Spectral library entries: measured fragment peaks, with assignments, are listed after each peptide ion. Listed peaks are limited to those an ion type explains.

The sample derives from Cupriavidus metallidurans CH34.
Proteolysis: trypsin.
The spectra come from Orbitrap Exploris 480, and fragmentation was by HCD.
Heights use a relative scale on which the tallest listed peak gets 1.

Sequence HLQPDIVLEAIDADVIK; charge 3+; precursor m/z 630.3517
803.442 (1.000) (b7), 704.372 (0.798) (b6), 591.288 (0.530) (b5), 379.209 (0.432) (b3), 660.358 (0.421) (y6), 773.436 (0.363) (y7),
243.133 (0.351) (internal LE), 844.476 (0.317) (y8), 302.098 (0.308) (internal DAD), 361.199 (0.286) (b3-H2O), 545.329 (0.246) (y5), 251.150 (0.222) (b2),
973.520 (0.216) (y9), 1086.608 (0.200) (y10), 215.140 (0.189) (internal LE-CO), 185.128 (0.186) (internal AI), 401.167 (0.185) (internal DADV), 359.267 (0.177) (y3),
260.196 (0.175) (y2), 415.181 (0.151) (internal IDAD), 157.133 (0.149) (internal AI-CO), 916.517 (0.144) (b8), 676.375 (0.134) (a6), 185.164 (0.130) (internal IV-CO),
402.227 (0.114) (b7++), 326.169 (0.113) (internal PDI), 296.150 (0.110) (b5++), 1045.565 (0.110) (b9), 213.159 (0.103) (internal IV), 314.170 (0.102) (internal LEA),
286.137 (0.085) (internal ADV), 226.119 (0.075) (internal QP), 213.087 (0.075) (internal PD), 300.156 (0.073) (internal AID), 187.072 (0.072) (internal DA)
Reliability: high